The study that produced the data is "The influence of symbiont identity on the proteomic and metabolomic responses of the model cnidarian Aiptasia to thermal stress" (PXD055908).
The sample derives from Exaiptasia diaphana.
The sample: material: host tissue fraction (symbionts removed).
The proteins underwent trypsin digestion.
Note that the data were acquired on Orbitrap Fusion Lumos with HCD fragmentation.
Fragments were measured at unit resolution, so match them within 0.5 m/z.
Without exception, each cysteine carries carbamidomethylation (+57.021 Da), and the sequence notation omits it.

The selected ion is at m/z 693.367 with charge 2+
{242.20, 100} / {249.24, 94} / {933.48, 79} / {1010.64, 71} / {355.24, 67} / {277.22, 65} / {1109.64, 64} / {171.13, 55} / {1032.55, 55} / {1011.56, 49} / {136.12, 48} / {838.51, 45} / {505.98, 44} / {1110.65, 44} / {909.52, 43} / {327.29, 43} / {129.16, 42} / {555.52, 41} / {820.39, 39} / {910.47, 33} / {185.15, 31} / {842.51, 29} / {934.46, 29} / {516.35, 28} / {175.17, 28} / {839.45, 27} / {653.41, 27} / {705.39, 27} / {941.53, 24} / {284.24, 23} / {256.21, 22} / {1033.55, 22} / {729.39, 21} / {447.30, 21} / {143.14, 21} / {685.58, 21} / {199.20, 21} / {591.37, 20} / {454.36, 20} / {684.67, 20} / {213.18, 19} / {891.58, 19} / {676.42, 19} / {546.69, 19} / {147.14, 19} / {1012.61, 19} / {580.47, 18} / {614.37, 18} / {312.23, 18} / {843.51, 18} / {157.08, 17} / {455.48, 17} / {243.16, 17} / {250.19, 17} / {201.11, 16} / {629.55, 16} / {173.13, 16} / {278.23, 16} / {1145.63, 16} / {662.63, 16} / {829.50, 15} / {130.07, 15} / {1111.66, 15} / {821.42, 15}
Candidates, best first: {"YIVTAGQHNLNR": "99%"}
Formula: C60H96N20O18
Monoisotopic mass: 1384.7211 Da
Intensity explained: 37%
Bond coverage: 7 of 11
From protein: Peptidase S1 domain-containing protein (A0A913XZE8)
Taxon: Exaiptasia diaphana
Measured neutral mass: 1384.719 Da
Matched peaks: y1-H2O (157.08), y1 (175.17), a2 (249.24), b2 (277.22), y9++ (505.98), y4 (516.35), y10++ (555.52), y5 (653.41), precursor-H2O++ (684.67), y7 (838.51), y7 isotope (839.45), a8 (842.51), y8 (909.52), y9 (1010.64), y9 isotope (1011.56), y10 (1109.64), y10 isotope (1110.65)